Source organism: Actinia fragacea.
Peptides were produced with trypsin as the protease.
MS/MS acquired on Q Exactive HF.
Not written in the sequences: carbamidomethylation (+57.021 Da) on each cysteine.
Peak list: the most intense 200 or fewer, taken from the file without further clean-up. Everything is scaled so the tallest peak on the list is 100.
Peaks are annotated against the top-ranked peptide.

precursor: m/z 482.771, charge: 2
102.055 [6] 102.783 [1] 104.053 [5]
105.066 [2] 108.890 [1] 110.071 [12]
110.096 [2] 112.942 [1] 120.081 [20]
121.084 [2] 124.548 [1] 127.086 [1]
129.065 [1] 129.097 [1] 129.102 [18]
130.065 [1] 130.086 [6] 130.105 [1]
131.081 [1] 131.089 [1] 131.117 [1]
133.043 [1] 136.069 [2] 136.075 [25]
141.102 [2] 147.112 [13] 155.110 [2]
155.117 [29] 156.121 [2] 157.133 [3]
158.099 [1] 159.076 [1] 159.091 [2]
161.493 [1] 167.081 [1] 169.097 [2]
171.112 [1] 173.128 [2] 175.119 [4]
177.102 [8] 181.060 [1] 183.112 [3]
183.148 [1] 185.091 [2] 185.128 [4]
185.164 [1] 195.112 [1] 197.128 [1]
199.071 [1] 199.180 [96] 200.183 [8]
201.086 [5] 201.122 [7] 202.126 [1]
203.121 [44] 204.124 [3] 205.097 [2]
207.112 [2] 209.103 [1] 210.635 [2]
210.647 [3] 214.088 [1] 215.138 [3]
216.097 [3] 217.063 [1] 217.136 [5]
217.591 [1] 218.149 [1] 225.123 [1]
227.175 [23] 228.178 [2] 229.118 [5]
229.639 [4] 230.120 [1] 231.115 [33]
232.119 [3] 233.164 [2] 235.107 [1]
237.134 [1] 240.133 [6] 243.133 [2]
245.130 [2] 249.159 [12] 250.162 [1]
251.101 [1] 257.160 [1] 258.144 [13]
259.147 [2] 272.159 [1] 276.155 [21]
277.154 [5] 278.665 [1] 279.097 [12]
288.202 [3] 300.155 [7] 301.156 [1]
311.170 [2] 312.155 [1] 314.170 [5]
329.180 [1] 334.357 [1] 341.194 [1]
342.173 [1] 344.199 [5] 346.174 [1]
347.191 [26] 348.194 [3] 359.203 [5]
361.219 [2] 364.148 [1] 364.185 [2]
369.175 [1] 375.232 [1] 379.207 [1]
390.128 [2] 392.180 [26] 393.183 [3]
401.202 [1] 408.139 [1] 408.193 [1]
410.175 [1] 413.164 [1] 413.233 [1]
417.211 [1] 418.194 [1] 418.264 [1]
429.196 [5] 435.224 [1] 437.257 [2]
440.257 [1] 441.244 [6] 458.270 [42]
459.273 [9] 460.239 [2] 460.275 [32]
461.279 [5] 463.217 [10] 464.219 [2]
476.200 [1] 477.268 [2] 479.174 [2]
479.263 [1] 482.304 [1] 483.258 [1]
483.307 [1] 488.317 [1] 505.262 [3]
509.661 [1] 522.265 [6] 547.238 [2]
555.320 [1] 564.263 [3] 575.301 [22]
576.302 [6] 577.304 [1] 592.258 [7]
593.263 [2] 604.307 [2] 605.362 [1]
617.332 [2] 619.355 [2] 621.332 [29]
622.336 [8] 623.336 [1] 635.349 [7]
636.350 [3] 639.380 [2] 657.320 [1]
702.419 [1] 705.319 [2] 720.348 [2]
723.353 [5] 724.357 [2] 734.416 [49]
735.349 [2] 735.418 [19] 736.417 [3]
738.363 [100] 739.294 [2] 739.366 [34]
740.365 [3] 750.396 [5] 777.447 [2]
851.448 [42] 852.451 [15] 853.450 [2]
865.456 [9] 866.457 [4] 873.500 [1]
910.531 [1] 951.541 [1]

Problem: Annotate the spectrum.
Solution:
738.363: y6
199.180: a2
851.448: y7
739.366: y6 isotope
460.275: y4
392.180: int(LYD)
347.191: y3
136.075: immonium Y
227.175: b2
575.301: y5
276.155: y2
129.102: y1-H2O
852.451: y7 isotope
258.144: y2-H2O
147.112: y1
279.097: int(YD)
249.159: int(LY-CO)
463.217: int(YDLA)
200.183: a2 isotope
201.122: int(DL-CO)
300.155: int(DLA)
576.302: y5 isotope
102.055: immonium E
130.086: y1-NH3
461.279: y4 isotope
277.154: int(LY)
229.118: int(DL)
201.086: int(AE)
314.170: int(LAE)
429.196: int(DLAE)
185.128: int(LA)
393.183: int(LYD) isotope
740.365: y6 2nd isotope
505.262: b4
348.194: y3 isotope
157.133: int(LA-CO)
720.348: y6-H2O
477.268: a4
228.178: b2 isotope
464.219: int(YDLA) isotope
259.147: y2-H2O isotope
853.450: y7 2nd isotope
329.180: y3-H2O
202.126: int(DL-CO) isotope
250.162: int(LY-CO) isotope
251.101: int(YD-CO)
577.304: y5 2nd isotope
301.156: int(DLA) isotope
130.105: y1-H2O isotope
230.120: int(DL) isotope
131.089: y1-NH3 isotope

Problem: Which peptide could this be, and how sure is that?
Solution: ILYDLAEK (99%)

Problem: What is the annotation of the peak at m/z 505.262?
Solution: The peak at m/z 505.262 comes from b4, that is, the first 4 residues (ILYD), charge 1+.

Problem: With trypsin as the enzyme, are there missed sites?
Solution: None were missed.